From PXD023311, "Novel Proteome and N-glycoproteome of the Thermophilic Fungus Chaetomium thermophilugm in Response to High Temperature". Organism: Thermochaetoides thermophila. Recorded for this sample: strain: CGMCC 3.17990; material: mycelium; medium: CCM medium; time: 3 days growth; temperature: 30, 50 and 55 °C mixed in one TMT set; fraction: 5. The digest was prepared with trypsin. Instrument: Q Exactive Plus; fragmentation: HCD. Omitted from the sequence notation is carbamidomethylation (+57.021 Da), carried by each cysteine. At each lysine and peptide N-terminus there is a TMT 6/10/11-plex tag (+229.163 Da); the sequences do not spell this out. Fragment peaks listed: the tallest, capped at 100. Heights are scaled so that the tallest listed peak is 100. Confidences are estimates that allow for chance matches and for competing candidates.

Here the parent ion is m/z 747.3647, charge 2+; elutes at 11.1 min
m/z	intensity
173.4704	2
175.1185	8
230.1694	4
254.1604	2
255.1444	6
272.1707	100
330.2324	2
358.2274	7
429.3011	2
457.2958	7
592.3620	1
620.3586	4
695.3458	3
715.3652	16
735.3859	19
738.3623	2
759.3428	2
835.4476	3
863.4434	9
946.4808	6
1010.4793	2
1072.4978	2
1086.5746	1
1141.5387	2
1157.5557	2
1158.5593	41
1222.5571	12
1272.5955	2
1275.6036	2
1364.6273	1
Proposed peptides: {"QVYDQM[Oxidation]PDPR": "almost certain"}
Chemical formula: C61[13C]4H101N16[15N]O21S
Theoretical neutral mass: 1492.7183 Da
Share of listed intensity explained: 95%
Backbone bonds with an ion: 8 of 9
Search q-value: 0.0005
Source protein: NADH-ubiquinone oxidoreductase-like protein (CTHT_0046020, G0S9I6)
Measured neutral mass: 1492.715 Da
Stretches of unproven order: P7-D8
Ion assignments: 175.1185 -> y1, 272.1707 -> y2, 759.3428 -> y6, 358.2274 -> b1, 457.2958 -> b2, 620.3586 -> b3, 735.3859 -> b4, 863.4434 -> b5, 1010.4793 -> b6, 1222.5571 -> b8, 254.1604 -> y2-H2O, 255.1444 -> y2-NH3, 695.3458 -> y6-CH4SO, 1072.4978 -> y9-CH4SO, 946.4808 -> b6-CH4SO, 1158.5593 -> b8-CH4SO, 330.2324 -> a1, 429.3011 -> a2, 592.3620 -> a3, 835.4476 -> a5, 715.3652 -> prec-CH4SO++, 738.3623 -> prec-H2O++, 230.1694 -> intact tag